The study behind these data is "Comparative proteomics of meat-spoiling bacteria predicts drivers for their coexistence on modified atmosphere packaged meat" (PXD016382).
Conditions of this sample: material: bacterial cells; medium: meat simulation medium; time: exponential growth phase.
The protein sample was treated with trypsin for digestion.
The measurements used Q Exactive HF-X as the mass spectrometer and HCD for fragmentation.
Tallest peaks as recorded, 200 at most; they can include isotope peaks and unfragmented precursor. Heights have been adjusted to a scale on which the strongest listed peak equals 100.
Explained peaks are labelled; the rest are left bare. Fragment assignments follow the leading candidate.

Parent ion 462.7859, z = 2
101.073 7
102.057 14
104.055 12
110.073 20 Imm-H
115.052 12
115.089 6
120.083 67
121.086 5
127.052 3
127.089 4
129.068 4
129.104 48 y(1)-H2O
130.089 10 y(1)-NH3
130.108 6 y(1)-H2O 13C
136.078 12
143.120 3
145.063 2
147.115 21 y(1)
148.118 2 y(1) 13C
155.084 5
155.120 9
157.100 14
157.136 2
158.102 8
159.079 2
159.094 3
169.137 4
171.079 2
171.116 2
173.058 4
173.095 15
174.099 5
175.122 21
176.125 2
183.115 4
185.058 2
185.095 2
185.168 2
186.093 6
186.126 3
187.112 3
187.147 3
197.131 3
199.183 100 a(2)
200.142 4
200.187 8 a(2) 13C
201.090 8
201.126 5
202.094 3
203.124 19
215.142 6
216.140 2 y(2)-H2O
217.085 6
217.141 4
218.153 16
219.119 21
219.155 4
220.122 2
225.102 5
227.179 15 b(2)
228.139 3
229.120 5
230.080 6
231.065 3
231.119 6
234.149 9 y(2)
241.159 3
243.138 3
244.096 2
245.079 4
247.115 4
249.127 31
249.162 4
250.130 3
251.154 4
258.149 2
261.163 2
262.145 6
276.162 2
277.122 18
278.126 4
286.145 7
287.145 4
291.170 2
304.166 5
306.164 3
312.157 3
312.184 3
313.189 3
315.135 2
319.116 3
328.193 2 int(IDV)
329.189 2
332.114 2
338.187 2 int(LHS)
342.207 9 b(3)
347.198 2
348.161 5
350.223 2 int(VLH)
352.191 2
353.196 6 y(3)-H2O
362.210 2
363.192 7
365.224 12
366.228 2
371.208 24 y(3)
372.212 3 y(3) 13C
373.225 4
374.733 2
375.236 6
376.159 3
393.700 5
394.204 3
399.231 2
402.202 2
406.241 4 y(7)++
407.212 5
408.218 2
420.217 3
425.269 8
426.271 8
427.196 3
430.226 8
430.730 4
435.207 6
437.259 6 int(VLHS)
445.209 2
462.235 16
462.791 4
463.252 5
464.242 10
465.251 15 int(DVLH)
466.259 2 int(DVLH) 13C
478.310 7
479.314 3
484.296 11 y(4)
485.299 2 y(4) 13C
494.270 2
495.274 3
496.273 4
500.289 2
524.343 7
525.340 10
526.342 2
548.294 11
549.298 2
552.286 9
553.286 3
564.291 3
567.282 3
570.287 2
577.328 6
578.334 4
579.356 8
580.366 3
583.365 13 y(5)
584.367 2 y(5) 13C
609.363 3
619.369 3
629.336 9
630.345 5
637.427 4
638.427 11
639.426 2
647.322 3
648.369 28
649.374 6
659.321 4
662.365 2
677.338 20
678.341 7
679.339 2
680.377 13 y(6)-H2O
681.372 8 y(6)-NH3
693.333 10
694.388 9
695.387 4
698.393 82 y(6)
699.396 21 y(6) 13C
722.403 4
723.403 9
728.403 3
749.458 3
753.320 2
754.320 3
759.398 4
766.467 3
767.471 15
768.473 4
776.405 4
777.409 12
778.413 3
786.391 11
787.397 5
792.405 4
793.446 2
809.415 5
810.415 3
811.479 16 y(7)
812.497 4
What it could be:
1. LIDVLHSK - 99%
PTMs: none
Chemical formula: C42H73N11O12
Precursor error: +14.3 ppm
From protein: Lipoprotein (metQ, A0A1D2LEG8)
Stretches of unproven order: none
Looks chimeric with: GGDDTLFAK/2 at m/z 462.23, with b(2) 115.052, y(2) 218.153, b(3) 230.080, y(3) 365.224, y(4) 478.310, y(5) 579.356, y(6) 694.388, y(7) 809.415